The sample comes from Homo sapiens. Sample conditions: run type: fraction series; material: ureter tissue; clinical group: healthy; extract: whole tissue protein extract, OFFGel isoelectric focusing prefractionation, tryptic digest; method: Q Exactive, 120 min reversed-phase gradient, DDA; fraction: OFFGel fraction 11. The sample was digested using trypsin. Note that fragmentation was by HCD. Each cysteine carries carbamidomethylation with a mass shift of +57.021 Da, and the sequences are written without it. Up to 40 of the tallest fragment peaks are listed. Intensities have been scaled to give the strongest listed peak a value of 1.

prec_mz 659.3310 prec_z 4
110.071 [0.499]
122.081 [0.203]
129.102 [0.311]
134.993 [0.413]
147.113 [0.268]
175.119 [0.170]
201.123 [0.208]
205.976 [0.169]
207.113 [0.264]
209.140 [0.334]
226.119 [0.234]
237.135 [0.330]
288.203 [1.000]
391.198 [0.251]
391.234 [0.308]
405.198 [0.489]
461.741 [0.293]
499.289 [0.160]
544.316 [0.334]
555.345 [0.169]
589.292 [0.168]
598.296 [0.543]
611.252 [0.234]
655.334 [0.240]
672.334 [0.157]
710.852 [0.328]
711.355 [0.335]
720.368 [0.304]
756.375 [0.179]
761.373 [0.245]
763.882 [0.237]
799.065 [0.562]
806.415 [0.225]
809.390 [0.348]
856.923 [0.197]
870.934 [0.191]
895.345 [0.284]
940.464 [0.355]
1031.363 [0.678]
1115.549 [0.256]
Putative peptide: IDRGETHLWSPQVSEDGKAHPFK
Estimated confidence: 90%
Mods: none
Molecular formula: C117H176N34O36
Cleavages seen: 9 of 22
Protein match: PDZ and LIM domain protein 3 (PDLIM3, Q53GG5)
Protein positions: 80-102
Protein's organism: Homo sapiens
Residues whose order the peaks leave open: I1-T6, P11-Q12, S14-H20, P21-F22
Peak assignments:
  110.071 imm. H
  129.102 y1-H2O
  147.113 y1
  201.123 a2
  391.234 y3
  405.198 b7^2
  461.741 b8^2
  589.292 b10-H2O^2
  598.296 b10^2
  672.334 b6
  710.852 b12^2
  711.355 y13-H2O^2
  720.368 y13^2
  763.882 y14^2
  809.390 b7
  856.923 y15^2
  1115.549 y10